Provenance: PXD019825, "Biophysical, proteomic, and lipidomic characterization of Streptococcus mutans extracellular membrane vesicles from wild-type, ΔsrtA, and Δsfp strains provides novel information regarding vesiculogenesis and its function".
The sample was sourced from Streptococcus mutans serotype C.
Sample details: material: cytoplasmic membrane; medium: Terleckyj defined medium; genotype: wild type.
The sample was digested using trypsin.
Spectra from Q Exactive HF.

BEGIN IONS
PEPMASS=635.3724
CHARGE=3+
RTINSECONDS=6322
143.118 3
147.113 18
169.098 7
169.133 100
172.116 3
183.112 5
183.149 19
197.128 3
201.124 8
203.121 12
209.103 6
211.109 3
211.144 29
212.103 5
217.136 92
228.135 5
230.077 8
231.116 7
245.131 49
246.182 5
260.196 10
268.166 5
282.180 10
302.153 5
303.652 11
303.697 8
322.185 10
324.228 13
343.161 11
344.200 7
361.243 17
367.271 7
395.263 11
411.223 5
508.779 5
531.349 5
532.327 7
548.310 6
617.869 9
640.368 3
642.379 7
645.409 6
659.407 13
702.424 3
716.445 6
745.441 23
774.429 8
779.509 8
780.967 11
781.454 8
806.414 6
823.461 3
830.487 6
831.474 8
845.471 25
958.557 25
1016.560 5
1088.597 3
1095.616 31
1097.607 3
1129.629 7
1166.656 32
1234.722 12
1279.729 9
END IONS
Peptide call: IMVAPLIAHLADQGITLK
Confidence: firm, 99%
Modified residues: none
Formula: C87H150N22O23S
Precursor error: -0.6 ppm
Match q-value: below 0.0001
Peak labels: 147.113: y1; 260.196: y2; 361.243: y3; 531.349: y5; 659.407: y6; 774.429: y7; 845.471: y8; 958.557: y9; 1095.616: y10; 548.310: y10²⁺; 1166.656: y11; 1279.729: y12; 640.368: y12²⁺; 745.441: y14²⁺; 830.487: y16²⁺; 245.131: b2; 344.200: b3; 642.379: y6-NH3; 217.136: a2; 169.098: int. AP; 183.149: int. PL-CO; 203.121: int. MV-CO; 209.103: int. AH; 211.144: int. PL; 231.116: int. MV; 268.166: int. VAP; 282.180: int. APL; 302.153: int. MVA; 322.185: int. IAH; 324.228: int. PLI; 395.263: int. APLI; 532.327: int. PLIAH; 645.409: int. PLIAHL